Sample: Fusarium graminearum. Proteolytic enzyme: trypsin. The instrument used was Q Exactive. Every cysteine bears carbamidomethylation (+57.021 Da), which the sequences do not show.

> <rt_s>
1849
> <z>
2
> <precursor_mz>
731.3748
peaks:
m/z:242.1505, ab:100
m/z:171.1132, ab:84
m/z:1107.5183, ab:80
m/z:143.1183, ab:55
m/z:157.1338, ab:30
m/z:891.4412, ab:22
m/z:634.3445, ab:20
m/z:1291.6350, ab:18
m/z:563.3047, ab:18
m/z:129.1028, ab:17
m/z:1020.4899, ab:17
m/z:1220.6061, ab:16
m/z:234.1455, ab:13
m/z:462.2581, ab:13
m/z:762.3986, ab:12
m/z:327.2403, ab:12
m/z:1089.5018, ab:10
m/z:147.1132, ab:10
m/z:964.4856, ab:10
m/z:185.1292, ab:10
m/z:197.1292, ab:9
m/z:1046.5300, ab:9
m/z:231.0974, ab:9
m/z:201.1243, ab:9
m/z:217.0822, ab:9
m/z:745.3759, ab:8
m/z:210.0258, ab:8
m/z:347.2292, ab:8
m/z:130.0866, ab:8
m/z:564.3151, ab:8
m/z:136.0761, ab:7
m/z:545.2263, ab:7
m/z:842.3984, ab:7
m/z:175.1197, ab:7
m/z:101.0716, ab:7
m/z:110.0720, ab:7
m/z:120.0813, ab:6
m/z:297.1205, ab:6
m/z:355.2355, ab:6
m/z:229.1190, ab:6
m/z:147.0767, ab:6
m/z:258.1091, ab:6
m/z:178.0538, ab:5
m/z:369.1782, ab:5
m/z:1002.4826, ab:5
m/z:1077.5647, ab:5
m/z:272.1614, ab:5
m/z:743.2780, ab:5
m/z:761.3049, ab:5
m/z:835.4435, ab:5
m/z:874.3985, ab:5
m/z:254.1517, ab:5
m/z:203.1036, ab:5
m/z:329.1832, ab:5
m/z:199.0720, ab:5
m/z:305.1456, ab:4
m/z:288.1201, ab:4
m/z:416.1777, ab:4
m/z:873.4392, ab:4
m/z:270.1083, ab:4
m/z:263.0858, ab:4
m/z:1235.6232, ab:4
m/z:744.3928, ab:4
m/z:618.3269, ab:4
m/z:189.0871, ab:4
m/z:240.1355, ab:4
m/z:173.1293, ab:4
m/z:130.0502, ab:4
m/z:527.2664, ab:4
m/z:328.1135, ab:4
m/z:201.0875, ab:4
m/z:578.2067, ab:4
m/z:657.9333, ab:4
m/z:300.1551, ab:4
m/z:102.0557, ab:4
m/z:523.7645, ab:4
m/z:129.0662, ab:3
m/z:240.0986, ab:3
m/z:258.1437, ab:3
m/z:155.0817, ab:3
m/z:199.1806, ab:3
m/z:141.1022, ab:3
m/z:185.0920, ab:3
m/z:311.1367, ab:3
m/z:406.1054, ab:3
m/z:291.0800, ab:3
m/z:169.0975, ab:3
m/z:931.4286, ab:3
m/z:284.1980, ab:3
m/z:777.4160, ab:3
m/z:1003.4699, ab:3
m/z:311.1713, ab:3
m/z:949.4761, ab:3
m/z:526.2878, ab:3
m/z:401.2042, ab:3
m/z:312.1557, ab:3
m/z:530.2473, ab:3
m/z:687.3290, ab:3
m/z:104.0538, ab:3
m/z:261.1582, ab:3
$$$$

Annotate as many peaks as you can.
147.1132: y1+
234.1455: y2+
347.2292: y3+
462.2581: y4+
563.3047: y5+
634.3445: y6+
762.3986: y7+
891.4412: y8+
1020.4899: y9+
1107.5183: y10+
1220.6061: y11+
1291.6350: y12+
171.1132: b2+
242.1505: b3+
355.2355: b4+
129.1028: y1-H2O+
130.0866: y1-NH3+
744.3928: y7-H2O+
745.3759: y7-NH3+
873.4392: y8-H2O+
1002.4826: y9-H2O+
1003.4699: y9-NH3+
1089.5018: y10-H2O+
143.1183: a2+
327.2403: a4+
157.1338: internal AI-CO
173.1293: internal IS-CO
185.1292: internal AI
189.0871: internal SE-CO
199.0720: internal SE-H2O
201.1243: internal IS
217.0822: internal SE
229.1190: internal DL
240.0986: internal EQ-H2O
254.1517: internal AIS-H2O
258.1091: internal EQ
270.1083: internal ATD-H2O
272.1614: internal AIS
284.1980: internal VAI
288.1201: internal ATD
401.2042: internal AISE
416.1777: internal QATD
101.0716: imm. Q
102.0557: imm. E

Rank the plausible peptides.
AVAISEEQATDLSK
Certainty: 99%

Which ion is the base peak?
m/z: 242.1505 | Ion: b3+ | Description: the first 3 residues (AVA), charge 1+

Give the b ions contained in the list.
b2, b3 and b4.

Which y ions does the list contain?
y1, y2, y3, y4, y5, y6, y7, y8, y9, y10, y11 and y12.